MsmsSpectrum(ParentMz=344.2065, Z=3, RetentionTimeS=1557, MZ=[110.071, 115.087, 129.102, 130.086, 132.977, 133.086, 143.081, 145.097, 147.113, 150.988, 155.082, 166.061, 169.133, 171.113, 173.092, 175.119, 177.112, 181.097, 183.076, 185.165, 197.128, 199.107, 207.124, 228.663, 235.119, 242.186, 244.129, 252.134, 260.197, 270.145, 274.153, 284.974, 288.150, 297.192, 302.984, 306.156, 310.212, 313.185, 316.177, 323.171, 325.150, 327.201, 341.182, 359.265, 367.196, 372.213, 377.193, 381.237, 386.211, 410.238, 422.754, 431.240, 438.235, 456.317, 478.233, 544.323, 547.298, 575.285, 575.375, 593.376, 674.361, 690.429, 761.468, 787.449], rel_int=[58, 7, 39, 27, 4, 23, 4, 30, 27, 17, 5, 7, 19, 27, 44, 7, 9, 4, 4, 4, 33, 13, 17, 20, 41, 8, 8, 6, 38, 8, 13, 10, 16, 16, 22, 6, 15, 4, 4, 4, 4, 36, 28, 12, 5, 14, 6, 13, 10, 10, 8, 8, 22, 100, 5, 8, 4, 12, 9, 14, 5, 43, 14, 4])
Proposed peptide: PTAAPHPVLK
ID confidence: 0.99
PTMs: none
Formula: C48H79N13O12
Theoretical neutral mass: 1029.5971 Da
Mass error: +0.5 ppm
Backbone bonds with an ion: 8 of 9
From protein: Transcriptional repressor p66-alpha (GATAD2A, Q86YP4)
Position in protein: 490-499
Neutral mass: 1029.598 Da
Stretches of unproven order: P1-T2
Peak identities:
147.11  y1
260.20  y2
359.27  y3
456.32  y4
228.66  y4 2+
593.38  y5
297.19  y5 2+
690.43  y6
761.47  y7
381.24  y7 2+
199.11  b2
270.15  b3
341.18  b4
438.24  b5
288.15  b6 2+
386.21  b8 2+
129.10  y1-H2O
130.09  y1-NH3
242.19  y2-H2O
181.10  b2-H2O
252.13  b3-H2O
323.17  b4-H2O
171.11  a2
313.19  a4
410.24  a5
115.09  internal AA-CO
143.08  internal AA
145.10  internal TA-CO
155.08  internal TA-H2O
169.13  internal PV-CO
173.09  internal TA
197.13  internal PV
207.12  internal PH-CO
235.12  internal PH
244.13  internal TAA
306.16  internal APH
310.21  internal PVL
377.19  internal AAPH
431.24  internal PHPV
544.32  internal PHPVL
110.07  imm. H

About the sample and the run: The sample derives from Homo sapiens. Ion dissociation was performed by HCD.